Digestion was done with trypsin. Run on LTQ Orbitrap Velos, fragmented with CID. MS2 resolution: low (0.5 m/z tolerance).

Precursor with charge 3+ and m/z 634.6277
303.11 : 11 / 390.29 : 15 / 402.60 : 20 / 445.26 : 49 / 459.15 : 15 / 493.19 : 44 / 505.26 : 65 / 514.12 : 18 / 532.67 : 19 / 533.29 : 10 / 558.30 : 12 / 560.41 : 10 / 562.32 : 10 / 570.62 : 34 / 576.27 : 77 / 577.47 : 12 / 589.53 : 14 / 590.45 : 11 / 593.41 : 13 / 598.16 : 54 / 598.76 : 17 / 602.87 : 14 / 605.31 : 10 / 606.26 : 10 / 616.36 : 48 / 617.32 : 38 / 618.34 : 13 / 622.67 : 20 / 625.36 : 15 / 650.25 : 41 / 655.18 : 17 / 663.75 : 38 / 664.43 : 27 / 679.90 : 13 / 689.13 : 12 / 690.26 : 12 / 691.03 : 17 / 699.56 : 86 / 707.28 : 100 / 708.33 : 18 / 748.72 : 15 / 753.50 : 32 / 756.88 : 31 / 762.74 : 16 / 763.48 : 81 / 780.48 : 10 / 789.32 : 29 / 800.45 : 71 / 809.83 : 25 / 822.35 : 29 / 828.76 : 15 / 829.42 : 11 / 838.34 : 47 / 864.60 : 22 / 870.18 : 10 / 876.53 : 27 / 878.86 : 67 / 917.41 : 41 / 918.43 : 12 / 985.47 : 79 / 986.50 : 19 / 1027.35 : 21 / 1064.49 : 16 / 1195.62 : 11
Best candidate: KMDAFNPIFMMADSGAR
Assignment confidence: 99%
PTMs: none; Precursor error: -1.1 ppm; Share of listed intensity explained: 53%; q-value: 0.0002; Observed mass: 1900.861 Da
Fragment ions: y3 (303.11) | y4 (390.29) | b7++ (402.60) | b8++ (459.15) | y9++ (493.19) | y5 (505.26) | b9++ (532.67) | y6 (576.27) | y6 isotope (577.47) | b5 (593.41) | y11++ or b10++ (598.16) | b11++ (663.75) | b12++ (699.56) | y7 or b6 (707.28) | b13++ (756.88) | b14++ (800.45) | y15++ (822.35) | b15++ (828.76) | y8 (838.34) | b16++ (864.60) | b8 (917.41) | b8 isotope (918.43) | y9 (985.47) | y9 isotope (986.50) | b9 (1064.49) | y11 or b10 (1195.62)